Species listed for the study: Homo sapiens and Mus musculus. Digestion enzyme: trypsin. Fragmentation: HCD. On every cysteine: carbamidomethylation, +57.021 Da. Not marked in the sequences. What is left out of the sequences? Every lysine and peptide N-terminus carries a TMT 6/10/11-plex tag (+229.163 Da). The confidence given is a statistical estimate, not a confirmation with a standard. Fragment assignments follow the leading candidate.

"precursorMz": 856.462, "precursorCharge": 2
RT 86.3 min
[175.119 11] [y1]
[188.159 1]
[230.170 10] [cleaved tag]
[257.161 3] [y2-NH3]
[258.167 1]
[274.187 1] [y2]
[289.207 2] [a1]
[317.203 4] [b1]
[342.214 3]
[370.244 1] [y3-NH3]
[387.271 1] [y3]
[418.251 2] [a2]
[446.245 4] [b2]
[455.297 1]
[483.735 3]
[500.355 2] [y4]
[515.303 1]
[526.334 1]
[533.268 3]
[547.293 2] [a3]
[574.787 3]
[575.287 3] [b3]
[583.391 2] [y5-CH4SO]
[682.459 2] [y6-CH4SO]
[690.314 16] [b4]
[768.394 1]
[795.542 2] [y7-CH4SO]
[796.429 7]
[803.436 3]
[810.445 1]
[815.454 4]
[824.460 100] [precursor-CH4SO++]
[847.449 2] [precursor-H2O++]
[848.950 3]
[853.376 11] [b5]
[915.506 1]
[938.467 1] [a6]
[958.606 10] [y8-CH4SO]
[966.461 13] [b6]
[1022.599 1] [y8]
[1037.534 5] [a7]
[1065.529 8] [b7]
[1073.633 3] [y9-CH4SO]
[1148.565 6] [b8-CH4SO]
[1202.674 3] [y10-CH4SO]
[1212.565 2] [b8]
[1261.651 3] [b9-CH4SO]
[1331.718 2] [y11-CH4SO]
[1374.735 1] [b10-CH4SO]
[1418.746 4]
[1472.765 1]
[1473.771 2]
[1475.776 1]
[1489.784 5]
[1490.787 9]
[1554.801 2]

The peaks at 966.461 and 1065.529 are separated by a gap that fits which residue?
It works out to 99.068, which fits valine (V) (residue mass 99.068).

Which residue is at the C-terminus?
Arginine, symbol R.

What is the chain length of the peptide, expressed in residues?
It has 12 residues.

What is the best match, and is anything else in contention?
SEEDYLVM(+15.99)IIVR
Estimated probability: 99%

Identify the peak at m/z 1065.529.
Assignment for m/z 1065.529: b7, i.e. the first 7 residues (SEEDYLV), charge 1+.